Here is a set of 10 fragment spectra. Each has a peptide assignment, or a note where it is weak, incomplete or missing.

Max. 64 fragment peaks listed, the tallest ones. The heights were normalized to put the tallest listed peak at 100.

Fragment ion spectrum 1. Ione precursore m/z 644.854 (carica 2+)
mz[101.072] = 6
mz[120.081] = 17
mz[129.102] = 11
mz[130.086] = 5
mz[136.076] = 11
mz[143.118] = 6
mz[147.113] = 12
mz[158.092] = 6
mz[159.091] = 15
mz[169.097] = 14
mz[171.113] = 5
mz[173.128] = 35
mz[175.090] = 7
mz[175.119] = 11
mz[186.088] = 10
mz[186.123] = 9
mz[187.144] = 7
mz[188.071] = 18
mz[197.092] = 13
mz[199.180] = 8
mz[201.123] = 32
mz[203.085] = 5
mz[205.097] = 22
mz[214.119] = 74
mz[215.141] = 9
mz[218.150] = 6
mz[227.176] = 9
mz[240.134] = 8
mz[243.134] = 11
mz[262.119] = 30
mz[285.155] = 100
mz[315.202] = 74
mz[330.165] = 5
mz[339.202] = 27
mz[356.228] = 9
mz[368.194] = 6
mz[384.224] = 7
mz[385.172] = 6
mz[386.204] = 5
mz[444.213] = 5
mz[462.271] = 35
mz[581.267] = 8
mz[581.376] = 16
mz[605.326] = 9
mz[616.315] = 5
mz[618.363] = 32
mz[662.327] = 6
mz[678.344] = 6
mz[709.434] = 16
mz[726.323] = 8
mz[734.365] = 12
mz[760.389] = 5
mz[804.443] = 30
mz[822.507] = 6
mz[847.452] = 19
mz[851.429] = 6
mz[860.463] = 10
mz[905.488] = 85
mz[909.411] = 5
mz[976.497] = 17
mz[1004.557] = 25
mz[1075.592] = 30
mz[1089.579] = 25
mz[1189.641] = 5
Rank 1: VNAVTWGVFPAK, 99%
Modifications: none | Calculated monoisotopic mass: 1287.6976 Da | Backbone bonds with an ion: 10 of 11 | Precursor neutral mass: 1287.693 Da | Residues whose order the peaks leave open: G7-V8
Peak labels: 285.155 b3 | 905.488 y8 | 214.119 b2 | 315.202 y3 | 462.271 y4 | 201.123 y2-NH3 | 618.363 y6 | 804.443 y7 | 1075.592 y10 | 1004.557 y9 | 120.081 immonium F | 159.091 immonium W | 169.097 PA internal | 197.092 b2-NH3 | 147.113 y1 | 129.102 y1-H2O | 186.088 NA internal | 356.228 a4 | 186.123 a2 | 384.224 b4 | 158.092 NA-CO internal | 143.118 AV-CO internal | 218.150 y2 | 386.204 NAVT internal | 1189.641 y11 | 171.113 AV internal | 130.086 y1-NH3

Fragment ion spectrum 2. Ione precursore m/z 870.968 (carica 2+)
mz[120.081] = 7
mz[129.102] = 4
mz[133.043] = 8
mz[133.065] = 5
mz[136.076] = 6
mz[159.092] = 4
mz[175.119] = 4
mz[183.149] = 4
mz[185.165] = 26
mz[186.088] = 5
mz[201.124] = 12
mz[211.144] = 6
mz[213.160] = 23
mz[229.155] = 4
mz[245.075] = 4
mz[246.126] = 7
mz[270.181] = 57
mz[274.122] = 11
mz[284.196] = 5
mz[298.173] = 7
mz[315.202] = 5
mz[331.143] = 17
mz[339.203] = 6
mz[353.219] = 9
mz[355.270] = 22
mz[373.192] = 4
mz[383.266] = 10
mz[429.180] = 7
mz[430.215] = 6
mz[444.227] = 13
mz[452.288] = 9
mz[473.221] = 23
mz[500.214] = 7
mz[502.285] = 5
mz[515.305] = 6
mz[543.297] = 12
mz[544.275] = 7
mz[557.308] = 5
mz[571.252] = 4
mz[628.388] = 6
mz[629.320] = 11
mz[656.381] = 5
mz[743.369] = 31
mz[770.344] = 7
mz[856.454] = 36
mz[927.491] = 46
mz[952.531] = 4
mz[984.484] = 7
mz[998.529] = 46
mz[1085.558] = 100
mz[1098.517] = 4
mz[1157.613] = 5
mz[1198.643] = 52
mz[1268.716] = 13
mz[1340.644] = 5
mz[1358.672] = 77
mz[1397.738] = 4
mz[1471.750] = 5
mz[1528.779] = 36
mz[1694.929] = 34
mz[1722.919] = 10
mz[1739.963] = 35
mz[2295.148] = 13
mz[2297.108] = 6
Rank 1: VLGLC[+57.0215]LSAALNRPLED, 99%
Modifications: carbamidomethylation on C5 | Calculated monoisotopic mass: 1739.9240 Da | Backbone bonds with an ion: 11 of 15 | Precursor neutral mass: 1739.921 Da | Residues whose order the peaks leave open: V1-L2, P13-D16
Peak labels: 1085.558 y10 | 1358.672 y12 | 270.181 b3 | 1198.643 y11 | 927.491 y8 | 998.529 y9 | 1528.779 y14 | 856.454 y7 | 743.369 y6 | 185.165 a2 | 213.160 b2 | 473.221 y4 | 355.270 a4 | 331.143 GLC[+57.0215] internal | 1268.716 b12 | 444.227 LGLC[+57.0215] internal | 543.297 b5 | 201.124 LS internal | 274.122 LC[+57.0215] internal | 629.320 y5 | 383.266 b4 | 133.043 immonium C(cam) | 246.126 LC[+57.0215]-CO internal | 515.305 a5 | 628.388 a6 | 211.144 PL internal | 284.196 LGL internal | 1471.750 y13 | 656.381 b6 | 245.075 y2-H2O | 183.149 PL-CO internal

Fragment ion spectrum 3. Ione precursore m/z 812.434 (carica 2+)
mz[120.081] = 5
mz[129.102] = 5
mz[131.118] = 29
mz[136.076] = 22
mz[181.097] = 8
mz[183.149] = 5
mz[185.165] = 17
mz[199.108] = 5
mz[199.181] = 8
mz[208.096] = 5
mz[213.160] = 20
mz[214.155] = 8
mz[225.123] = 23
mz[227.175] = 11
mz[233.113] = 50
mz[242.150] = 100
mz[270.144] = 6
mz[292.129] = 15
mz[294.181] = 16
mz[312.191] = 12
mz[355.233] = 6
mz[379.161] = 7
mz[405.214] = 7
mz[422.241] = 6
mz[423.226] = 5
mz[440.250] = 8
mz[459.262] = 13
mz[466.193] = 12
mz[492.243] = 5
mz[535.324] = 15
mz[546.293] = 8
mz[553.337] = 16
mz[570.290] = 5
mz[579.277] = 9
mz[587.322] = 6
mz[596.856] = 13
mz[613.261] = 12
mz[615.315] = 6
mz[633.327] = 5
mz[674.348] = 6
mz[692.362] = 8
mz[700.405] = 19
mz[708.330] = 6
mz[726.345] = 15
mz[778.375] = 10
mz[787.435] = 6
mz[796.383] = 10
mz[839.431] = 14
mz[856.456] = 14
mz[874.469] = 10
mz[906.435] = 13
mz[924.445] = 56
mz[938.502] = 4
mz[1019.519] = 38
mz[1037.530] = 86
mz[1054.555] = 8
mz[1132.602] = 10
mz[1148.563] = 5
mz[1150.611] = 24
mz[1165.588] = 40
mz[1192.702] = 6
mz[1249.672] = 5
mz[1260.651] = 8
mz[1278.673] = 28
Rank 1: LQPTIFSSYQLLVD, 99%
Modifications: none | Calculated monoisotopic mass: 1622.8556 Da | Backbone bonds with an ion: 10 of 13 | Precursor neutral mass: 1622.853 Da | Residues whose order the peaks leave open: L1-Q2, P3-T4, V13-D14
Peak labels: 242.150 b2 | 1037.530 b9 | 233.113 y2 | 1165.588 b10 | 1019.519 b9-H2O | 1278.673 b11 | 225.123 b2-NH3 | 136.076 immonium Y | 213.160 LV internal | 700.405 b6 | 185.165 LV-CO internal | 553.337 b5 | 294.181 PTI-H2O internal | 292.129 YQ internal | 535.324 b5-H2O | 856.456 b8-H2O | 459.262 PTIF internal | 466.193 SSYQ internal | 312.191 PTI internal | 227.175 LL internal | 874.469 b8 | 181.097 PT-H2O internal | 199.181 LL-CO internal | 546.293 PTIFS internal | 440.250 b4 | 214.155 a2 | 405.214 YQL internal | 379.161 SYQ internal | 422.241 b4-H2O | 787.435 b7 | 355.233 QLL internal | 492.243 SYQL internal | 120.081 immonium F | 199.108 PT internal | 633.327 PTIFSS internal | 1148.563 b10-NH3 | 423.226 b4-NH3

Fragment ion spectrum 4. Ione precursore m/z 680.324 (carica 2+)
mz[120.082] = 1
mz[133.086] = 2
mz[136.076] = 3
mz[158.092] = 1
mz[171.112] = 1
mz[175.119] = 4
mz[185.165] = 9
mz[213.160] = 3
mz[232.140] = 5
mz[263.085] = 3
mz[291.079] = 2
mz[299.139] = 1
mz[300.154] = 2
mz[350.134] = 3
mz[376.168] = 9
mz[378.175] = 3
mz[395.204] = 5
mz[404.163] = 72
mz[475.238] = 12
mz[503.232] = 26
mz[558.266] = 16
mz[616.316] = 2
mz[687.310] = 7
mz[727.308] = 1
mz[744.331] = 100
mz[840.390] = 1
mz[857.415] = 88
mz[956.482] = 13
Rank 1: C[+39.9949]FLVIGEYYGR, 75%
Precursor neutral mass: 1358.633 Da
Peak labels: 744.331 y6 | 857.415 y7 | 404.163 b3 | 503.232 b4 | 558.266 y4 | 956.482 y8 | 475.238 a4 | 376.168 a3 | 185.165 LV-CO internal | 687.310 y5 | 232.140 y2 | 395.204 y3 | 175.119 y1 | 263.085 a2 | 213.160 LV internal | 350.134 GEY internal | 378.175 y3-NH3 | 136.076 immonium Y | 291.079 b2 | 616.316 b5 | 300.154 IGE internal | 840.390 y7-NH3 | 727.308 y6-NH3 | 171.112 IG internal | 158.092 y1-NH3 | 120.082 immonium F

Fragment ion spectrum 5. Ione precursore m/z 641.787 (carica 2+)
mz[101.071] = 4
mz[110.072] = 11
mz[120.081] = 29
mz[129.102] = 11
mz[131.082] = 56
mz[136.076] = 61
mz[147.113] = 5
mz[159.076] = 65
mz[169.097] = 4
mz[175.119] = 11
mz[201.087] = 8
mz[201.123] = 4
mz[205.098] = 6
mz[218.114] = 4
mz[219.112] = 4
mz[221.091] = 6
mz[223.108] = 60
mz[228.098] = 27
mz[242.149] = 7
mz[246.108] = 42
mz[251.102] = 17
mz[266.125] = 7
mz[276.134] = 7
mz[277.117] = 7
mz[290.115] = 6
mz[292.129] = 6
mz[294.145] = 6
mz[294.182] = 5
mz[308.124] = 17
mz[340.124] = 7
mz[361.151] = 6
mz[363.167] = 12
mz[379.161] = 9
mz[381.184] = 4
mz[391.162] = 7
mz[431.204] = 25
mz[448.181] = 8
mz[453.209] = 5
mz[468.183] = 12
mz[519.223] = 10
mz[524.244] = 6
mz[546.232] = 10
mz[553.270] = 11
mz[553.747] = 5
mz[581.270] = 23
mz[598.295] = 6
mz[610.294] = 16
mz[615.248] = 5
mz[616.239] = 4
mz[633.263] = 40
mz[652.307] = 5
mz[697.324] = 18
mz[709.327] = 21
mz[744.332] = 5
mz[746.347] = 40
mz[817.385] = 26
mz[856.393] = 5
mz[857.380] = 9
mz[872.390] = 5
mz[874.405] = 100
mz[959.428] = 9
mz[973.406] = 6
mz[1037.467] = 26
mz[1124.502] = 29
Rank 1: SASYGALSDHQF, 99%
Modifications: none | Calculated monoisotopic mass: 1281.5626 Da | Backbone bonds with an ion: 9 of 11 | Precursor neutral mass: 1281.559 Da | Residues whose order the peaks leave open: S1-A2, Q11-F12
Peak labels: 874.405 y8 | 159.076 b2 | 136.076 immonium Y | 223.108 SY-CO internal | 131.082 a2 | 246.108 b3 | 633.263 y5 | 746.347 y6 | 120.081 immonium F | 1124.502 y10 | 228.098 b3-H2O | 817.385 y7 | 1037.467 y9 | 431.204 y3 | 308.124 SYG internal | 251.102 SY internal | 468.183 SDHQ internal | 110.072 immonium H | 546.232 y4 | 519.223 b6-H2O | 379.161 ASYG internal | 857.380 y8-NH3 | 448.181 b5-H2O | 391.162 b4-H2O | 266.125 HQ internal | 277.117 y2-NH3 | 340.124 SDH internal | 242.149 GAL internal | 276.134 y2-H2O | 294.145 y2 | 292.129 YGA internal | 221.091 YG internal | 290.115 SYG-H2O internal | 615.248 y5-H2O | 856.393 y8-H2O | 453.209 LSDH internal | 553.747 y10-H2O²⁺ | 101.071 immonium Q | 201.123 LS internal | 218.114 a3 | 616.239 y5-NH3

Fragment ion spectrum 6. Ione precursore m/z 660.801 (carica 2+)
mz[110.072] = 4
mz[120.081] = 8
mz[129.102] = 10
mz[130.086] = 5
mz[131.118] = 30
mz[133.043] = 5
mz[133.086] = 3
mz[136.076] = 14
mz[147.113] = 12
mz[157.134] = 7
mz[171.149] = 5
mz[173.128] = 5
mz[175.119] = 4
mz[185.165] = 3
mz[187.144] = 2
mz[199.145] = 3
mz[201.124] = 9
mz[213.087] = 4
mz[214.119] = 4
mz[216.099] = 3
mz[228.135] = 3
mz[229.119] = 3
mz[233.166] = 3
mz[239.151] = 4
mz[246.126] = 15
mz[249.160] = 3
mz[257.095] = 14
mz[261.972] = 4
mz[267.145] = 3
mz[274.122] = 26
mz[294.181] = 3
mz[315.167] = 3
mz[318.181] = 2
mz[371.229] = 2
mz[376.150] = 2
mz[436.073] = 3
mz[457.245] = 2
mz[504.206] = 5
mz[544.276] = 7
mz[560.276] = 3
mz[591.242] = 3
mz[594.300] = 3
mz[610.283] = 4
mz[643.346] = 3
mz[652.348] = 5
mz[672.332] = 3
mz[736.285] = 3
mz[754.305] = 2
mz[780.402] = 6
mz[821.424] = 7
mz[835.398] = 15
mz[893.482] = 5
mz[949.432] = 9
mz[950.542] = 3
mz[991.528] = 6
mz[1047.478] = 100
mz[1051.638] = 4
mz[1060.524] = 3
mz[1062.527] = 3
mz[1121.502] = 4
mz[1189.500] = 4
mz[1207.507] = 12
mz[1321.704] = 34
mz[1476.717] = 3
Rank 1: IC[+57.0215]PDYQSYFK, 99%
Modifications: carbamidomethylation on C2 | Calculated monoisotopic mass: 1319.5856 Da | Backbone bonds with an ion: 8 of 9 | Precursor neutral mass: 1319.587 Da | Residues whose order the peaks leave open: P3-D4
Peak labels: 1047.478 y8 | 274.122 b2 | 246.126 a2 | 835.398 y6 | 136.076 immonium Y | 1207.507 y9 | 147.113 y1 | 129.102 y1-H2O | 120.081 immonium F | 544.276 y4 | 130.086 y1-NH3 | 504.206 PDYQ internal | 133.043 immonium C(cam) | 213.087 PD internal | 1189.500 y9-H2O | 216.099 QS internal | 294.181 y2 | 672.332 y5 | 591.242 PDYQS internal | 754.305 PDYQSY internal | 376.150 PDY internal | 457.245 y3

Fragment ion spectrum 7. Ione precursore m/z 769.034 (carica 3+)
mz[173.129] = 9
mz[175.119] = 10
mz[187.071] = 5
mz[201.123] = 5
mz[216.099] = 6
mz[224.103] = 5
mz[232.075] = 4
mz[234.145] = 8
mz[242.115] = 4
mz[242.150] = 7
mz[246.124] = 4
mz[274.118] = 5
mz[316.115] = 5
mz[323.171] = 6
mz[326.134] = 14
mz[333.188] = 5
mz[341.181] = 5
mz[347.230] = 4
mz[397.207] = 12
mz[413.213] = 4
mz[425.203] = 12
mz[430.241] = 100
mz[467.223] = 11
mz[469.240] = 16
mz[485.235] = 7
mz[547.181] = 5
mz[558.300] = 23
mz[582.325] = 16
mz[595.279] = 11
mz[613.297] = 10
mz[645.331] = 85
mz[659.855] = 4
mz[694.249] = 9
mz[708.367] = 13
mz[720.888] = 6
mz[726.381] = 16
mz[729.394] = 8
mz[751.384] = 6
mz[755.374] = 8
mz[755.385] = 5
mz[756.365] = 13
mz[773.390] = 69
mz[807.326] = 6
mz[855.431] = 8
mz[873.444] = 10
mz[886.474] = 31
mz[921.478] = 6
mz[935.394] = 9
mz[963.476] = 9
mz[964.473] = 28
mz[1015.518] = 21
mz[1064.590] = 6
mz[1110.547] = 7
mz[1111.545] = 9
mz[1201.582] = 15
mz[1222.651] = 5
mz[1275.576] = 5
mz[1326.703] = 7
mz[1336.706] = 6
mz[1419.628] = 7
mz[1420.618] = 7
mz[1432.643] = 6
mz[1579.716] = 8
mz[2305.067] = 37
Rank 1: GSPGSVQIFGC[+71.0371]GEELQSQPSAR, 75%
Precursor neutral mass: 2304.080 Da
Peak labels: 430.241 y4 | 645.331 y6 | 773.390 y7 | 886.474 y8 | 558.300 y5 | 1015.518 y9 | 726.381 b8 | 469.240 PGSVQ internal | 582.325 PGSVQI internal | 1201.582 y11 | 708.367 b8-H2O | 756.365 y7-NH3 | 595.279 b7-H2O | 467.223 b6-H2O | 175.119 y1 | 873.444 b9 | 613.297 b7 | 855.431 b9-H2O | 1579.716 y14 | 755.374 y7-H2O | 485.235 b6 | 1419.628 b14 | 242.150 QI internal | 1432.643 y13 | 216.099 QS internal | 323.171 y6²⁺ | 316.115 GEE internal | 341.181 PGSV internal | 333.188 y3 | 224.103 b3-H2O | 187.071 GE internal | 242.115 b3 | 413.213 y4-NH3 | 232.075 GC[+71.0371] internal

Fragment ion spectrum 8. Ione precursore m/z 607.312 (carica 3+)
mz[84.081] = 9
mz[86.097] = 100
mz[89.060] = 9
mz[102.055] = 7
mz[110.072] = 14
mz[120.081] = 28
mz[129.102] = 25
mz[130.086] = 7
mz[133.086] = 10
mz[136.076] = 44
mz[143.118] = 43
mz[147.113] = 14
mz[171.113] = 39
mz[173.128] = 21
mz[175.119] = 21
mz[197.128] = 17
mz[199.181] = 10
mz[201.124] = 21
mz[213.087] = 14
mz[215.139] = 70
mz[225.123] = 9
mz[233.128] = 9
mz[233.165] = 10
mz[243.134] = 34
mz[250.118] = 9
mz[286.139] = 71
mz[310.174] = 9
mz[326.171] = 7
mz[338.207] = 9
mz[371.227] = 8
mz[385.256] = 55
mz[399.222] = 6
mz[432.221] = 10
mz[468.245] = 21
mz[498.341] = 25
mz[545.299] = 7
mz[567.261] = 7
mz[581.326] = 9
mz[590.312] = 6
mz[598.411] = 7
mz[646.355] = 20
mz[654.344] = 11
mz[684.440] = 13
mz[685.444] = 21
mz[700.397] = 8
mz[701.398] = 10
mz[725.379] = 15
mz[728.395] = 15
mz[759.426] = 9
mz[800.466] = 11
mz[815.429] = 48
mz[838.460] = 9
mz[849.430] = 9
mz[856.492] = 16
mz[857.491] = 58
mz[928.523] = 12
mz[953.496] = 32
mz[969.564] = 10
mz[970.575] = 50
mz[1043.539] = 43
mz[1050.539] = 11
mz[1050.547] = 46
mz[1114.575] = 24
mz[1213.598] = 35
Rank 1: not identified
Precursor neutral mass: 1818.914 Da

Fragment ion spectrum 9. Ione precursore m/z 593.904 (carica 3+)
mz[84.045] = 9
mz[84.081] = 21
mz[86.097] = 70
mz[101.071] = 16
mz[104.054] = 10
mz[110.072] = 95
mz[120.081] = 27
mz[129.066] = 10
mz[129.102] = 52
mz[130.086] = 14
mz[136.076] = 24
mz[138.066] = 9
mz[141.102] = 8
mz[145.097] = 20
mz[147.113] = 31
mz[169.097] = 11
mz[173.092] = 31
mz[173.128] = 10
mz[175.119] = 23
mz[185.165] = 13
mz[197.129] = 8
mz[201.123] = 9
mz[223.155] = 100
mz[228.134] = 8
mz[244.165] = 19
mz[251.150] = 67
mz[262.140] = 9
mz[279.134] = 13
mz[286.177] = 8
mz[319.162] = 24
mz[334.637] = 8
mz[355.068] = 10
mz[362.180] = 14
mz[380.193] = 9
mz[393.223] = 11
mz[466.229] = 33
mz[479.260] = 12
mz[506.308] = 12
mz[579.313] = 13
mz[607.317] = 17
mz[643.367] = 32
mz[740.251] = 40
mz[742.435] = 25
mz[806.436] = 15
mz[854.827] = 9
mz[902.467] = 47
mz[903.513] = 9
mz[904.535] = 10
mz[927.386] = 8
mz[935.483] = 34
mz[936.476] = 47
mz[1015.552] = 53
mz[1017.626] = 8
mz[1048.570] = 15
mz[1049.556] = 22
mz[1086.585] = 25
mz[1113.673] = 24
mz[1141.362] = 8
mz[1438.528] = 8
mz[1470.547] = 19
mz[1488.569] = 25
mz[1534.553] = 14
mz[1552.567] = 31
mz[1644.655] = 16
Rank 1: AGVNASSDWVM[+15.9949]ESMNK, carrying a calcium ion in place of two protons (+37.947 Da) at an undetermined site, 30%; alternatively AGVNASSDWVMESM[+15.9949]NK with a calcium ion in place of two protons (+37.947 Da) (unlocalised), 10%
Precursor neutral mass: 1778.690 Da
Peak labels for the first candidate: 129.102 y1-H2O | 740.251 b8 | 1552.567 y13 | 147.113 y1 | 1488.569 y13-CH4SO | 84.081 immonium K-NH3 | 101.071 a2 | 1644.655 y15-CH4SO | 130.086 y1-NH3 | 1534.553 y13-H2O | 104.054 immonium M | 129.066 b2 | 84.045 immonium E-H2O | 854.827 y15²⁺ | 228.134 b3 | 1438.528 y12

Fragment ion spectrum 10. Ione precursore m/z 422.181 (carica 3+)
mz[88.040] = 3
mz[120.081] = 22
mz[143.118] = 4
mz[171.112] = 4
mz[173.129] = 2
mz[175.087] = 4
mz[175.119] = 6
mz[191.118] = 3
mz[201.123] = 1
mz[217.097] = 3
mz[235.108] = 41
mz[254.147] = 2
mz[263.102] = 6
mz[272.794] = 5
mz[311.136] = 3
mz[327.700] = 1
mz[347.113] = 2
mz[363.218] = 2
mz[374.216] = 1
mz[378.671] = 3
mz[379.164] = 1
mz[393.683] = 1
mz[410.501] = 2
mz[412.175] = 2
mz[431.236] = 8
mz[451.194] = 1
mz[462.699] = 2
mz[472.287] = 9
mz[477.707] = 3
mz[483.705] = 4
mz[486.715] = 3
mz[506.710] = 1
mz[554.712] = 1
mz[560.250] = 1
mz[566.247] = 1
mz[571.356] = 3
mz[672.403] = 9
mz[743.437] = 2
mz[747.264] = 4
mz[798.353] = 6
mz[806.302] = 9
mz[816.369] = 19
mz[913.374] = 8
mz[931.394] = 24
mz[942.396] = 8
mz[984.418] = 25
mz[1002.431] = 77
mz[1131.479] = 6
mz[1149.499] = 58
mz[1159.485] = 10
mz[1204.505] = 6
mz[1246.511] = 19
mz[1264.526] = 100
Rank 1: DFADSFLGAQR + a calcium ion in place of two protons (+37.947 Da) (site open), 90%
Precursor neutral mass: 1263.521 Da
Peak labels: 1264.526 parent | 1002.431 y9 | 1149.499 y10 | 235.108 a2 | 984.418 y9-H2O | 931.394 y8 | 120.081 immonium F | 431.236 y4 | 263.102 b2 | 1131.479 y10-H2O | 175.119 y1 | 143.118 LG-CO internal | 171.112 LG internal | 311.136 y8³⁺ | 88.040 a1 | 566.247 y10-H2O²⁺ | 374.216 y3

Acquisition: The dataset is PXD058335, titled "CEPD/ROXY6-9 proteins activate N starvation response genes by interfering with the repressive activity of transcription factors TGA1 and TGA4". The specimen is from Arabidopsis thaliana. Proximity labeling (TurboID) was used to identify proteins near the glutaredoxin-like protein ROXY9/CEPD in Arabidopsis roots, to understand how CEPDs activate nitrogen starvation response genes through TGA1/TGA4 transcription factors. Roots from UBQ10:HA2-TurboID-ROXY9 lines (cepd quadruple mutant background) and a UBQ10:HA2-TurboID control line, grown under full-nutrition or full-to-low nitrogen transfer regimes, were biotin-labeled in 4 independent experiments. The peptides come from proteins digested with trypsin. The mass spectrometer was Q Exactive HF. Where isotope peaks gave a fragment's charge, it was converted to its singly charged m/z.